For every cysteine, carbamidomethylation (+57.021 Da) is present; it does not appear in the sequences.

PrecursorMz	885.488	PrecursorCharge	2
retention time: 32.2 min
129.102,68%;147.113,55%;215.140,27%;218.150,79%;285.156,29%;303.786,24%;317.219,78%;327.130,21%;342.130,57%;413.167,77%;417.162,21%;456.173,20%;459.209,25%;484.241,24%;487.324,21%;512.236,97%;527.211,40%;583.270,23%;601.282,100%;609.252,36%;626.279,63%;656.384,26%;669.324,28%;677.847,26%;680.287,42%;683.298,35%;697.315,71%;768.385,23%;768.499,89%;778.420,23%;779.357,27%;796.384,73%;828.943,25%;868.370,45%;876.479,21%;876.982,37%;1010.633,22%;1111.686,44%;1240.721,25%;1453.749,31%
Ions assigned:
* 147.113 = y1 +K
* 218.150 = y2 +A
* 317.219 = y3 +V
* 487.324 = y5 +AV
* 768.499 = y8 +PLA
* 1010.633 = y10 +NK
* 1111.686 = y11 +T
* 1240.721 = y12 +E
* 656.384 = y13++ +A
* 778.420 = y15++ +ED
* 828.943 = y16++ +T
* 215.140 = b2 +IT
* 459.209 = b4 +ED
* 677.847 = b13++
* 1453.749 = b14 +V
* 129.102 = y1-H2O
* 512.236 = b5-H2O
* 876.479 = precursor-H2O++
* 417.162 = TEDA internal
* 876.982 = precursor-H2O++ iso1
Rank 1: ITEDAETNKPLAAVVAK
Reliability: confident, 99%
Alternatives: none in contention
Matched intensity: 50%
Backbone bonds with an ion: 12 of 16
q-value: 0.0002
Protein match: Protocadherin-like protein (LOC116305706, A0A6P8J133)

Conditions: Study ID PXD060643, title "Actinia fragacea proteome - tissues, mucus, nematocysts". This sample is of Actinia fragacea origin. Sample details: extract: SDT buffer protein extract, trypsin digest. Proteins were digested with trypsin. Run on Q Exactive HF, fragmented with HCD.